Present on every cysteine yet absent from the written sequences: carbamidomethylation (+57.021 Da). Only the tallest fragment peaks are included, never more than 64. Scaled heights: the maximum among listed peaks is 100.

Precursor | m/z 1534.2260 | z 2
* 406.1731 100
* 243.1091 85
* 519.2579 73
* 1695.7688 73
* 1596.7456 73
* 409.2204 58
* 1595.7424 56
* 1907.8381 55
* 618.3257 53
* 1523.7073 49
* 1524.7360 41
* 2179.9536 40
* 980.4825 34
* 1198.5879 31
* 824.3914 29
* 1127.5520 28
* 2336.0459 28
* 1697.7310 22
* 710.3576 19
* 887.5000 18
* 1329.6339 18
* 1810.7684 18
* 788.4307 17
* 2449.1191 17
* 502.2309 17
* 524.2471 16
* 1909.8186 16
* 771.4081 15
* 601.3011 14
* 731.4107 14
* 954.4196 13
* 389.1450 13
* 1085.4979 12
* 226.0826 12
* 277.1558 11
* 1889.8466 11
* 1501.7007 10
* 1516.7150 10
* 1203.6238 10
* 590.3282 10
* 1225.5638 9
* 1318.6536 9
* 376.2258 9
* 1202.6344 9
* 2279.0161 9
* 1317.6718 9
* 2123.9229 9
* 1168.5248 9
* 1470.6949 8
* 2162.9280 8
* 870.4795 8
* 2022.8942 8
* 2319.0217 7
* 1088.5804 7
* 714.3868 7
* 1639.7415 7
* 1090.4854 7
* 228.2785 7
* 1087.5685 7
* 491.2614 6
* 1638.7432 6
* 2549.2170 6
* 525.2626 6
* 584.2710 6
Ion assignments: none
Peptide: unknown

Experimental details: Sample: Bombyx mori. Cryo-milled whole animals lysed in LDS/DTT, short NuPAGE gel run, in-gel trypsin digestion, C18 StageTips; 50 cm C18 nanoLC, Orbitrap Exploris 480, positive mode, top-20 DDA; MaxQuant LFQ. Proteins were proteolysed with trypsin. Peptides were fragmented with HCD and the spectra were recorded on Orbitrap Exploris 480.